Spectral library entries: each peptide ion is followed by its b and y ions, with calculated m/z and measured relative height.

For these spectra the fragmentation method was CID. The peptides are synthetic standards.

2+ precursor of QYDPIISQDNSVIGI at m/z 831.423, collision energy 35
<peaks>
(292.129, 1%) b2
(302.207, 7%) y3
(401.276, 4%) y4
(407.156, 1%) b3
(488.308, 9%) y5
(504.209, 5%) b4
(602.351, 7%) y6
(617.293, 15%) b5
(717.378, 16%) y7
(730.377, 100%) b6
(817.409, 25%) b7
(845.436, 12%) y8
(932.468, 82%) y9
(945.468, 13%) b8
(1045.552, 20%) y10
(1060.495, 4%) b9
(1158.636, 1%) y11
(1174.537, 5%) b10
(1255.689, 8%) y12
(1261.570, 1%) b11
(1360.638, 15%) b12
(1370.716, 1%) y13
(1473.722, 1%) b13
(1530.743, 3%) b14
</peaks>

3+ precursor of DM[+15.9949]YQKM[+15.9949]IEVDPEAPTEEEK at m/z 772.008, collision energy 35
<peaks>
(263.070, 3%) b2
(276.155, 2%) y2
(366.674, 2%) y6++
(402.193, 1%) y7++
(405.198, 3%) y3
(415.165, 2%) b6++
(426.133, 3%) b3
(471.707, 9%) b7++
(515.240, 86%) y9++
(534.241, 1%) y4
(536.228, 45%) b8++
(554.192, 7%) b4
(572.754, 33%) y10++
(585.762, 49%) b9++
(622.288, 14%) y11++
(635.288, 4%) y5
(643.276, 100%) b10++
(682.286, 2%) b5
(691.802, 9%) b11++
(732.341, 55%) y6
(743.351, 5%) y13++
(756.323, 15%) b12++
(791.842, 24%) b13++
(803.378, 23%) y7
(829.322, 4%) b6
(840.368, 1%) b14++
(880.917, 1%) y15++
(932.421, 9%) y8
(942.406, 9%) b7
(955.413, 3%) b16++
(1026.478, 7%) y17++
(1029.474, 85%) y9
(1071.448, 14%) b8
(1144.500, 28%) y10
(1170.517, 13%) b9
(1243.569, 7%) y11
(1285.544, 35%) b10
(1372.611, 1%) y12
(1382.597, 1%) b11
(1511.639, 1%) b12
(1582.676, 1%) b13
</peaks>

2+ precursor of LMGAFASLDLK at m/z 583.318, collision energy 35
<peaks>
(245.132, 14%) b2
(260.197, 9%) y2
(288.174, 1%) y5++
(302.153, 7%) b3
(373.190, 10%) b4
(375.224, 4%) y3
(397.226, 1%) y7++
(461.256, 7%) y9++
(488.308, 4%) y4
(520.259, 10%) b5
(526.776, 7%) y10++
(575.340, 15%) y5
(591.296, 2%) b6
(646.377, 28%) y6
(678.328, 1%) b7
(791.412, 2%) b8
(793.445, 42%) y7
(864.483, 5%) y8
(906.439, 10%) b9
(921.504, 100%) y9
(1019.523, 2%) b10
(1052.544, 4%) y10
</peaks>

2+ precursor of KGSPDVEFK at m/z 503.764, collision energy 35
<peaks>
(147.113, 2%) y1
(186.124, 4%) b2
(243.121, 1%) b5++
(273.156, 3%) b3
(292.656, 1%) b6++
(294.181, 88%) y2
(357.177, 1%) b7++
(367.690, 2%) y6++
(370.208, 1%) b4
(411.206, 2%) y7++
(423.224, 5%) y3
(430.711, 2%) b8++
(485.235, 29%) b5
(522.292, 31%) y4
(584.304, 4%) b6
(637.319, 2%) y5
(713.346, 100%) b7
(734.372, 23%) y6
(821.404, 15%) y7
(860.415, 22%) b8
(878.425, 87%) y8
</peaks>